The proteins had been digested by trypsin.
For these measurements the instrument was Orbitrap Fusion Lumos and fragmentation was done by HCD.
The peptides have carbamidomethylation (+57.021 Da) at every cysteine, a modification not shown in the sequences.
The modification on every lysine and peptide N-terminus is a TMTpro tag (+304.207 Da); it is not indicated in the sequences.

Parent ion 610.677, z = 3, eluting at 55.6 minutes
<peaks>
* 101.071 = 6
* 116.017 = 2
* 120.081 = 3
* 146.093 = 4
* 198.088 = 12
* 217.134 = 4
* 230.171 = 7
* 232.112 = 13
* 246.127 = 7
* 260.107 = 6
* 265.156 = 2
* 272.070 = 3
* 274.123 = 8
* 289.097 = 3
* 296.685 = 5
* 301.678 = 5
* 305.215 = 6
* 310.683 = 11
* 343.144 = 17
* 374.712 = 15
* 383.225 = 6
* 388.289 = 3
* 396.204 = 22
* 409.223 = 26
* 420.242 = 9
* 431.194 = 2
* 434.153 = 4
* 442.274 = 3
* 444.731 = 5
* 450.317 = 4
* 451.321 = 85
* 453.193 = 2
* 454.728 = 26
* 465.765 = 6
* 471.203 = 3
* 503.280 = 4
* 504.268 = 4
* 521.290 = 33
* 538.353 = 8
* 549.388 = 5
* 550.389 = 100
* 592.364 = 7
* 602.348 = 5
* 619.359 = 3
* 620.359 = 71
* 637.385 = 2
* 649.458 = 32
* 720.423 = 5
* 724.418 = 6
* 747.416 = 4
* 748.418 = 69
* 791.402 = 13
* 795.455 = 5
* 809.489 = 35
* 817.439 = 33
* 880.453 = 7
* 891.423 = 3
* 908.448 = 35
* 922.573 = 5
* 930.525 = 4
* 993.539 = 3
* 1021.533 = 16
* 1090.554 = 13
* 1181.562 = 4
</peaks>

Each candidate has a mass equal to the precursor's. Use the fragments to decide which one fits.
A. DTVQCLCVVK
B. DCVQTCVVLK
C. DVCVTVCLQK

A: DTVQCLCVVK. Matches among the b and y ions: 12 for A, 4 for B and 2 for C.

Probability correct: 99%
Ion assignments: 550.389 [y2+]; 451.321 [y1+]; 620.359 [b3+]; 748.418 [b4+]; 908.448 [b5+]; 809.489 [y4+]; 521.290 [b2+]; 649.458 [y3+]; 1021.533 [b6+]; 232.112 [internal CV-CO]; 420.242 [b1+]; 274.123 [internal CL]; 246.127 [internal CL-CO]; 880.453 [a5+]; 592.364 [a3+]; 260.107 [internal CV]; 305.215 [intact tag]; 101.071 [imm. Q]; 602.348 [b3-H2O+]; 922.573 [y5+]; 720.423 [a4+]; 503.280 [b2-H2O+]; 434.153 [internal CLC]; 1181.562 [b7+]; 289.097 [internal QC]; 993.539 [a6+]; 891.423 [b5-NH3+]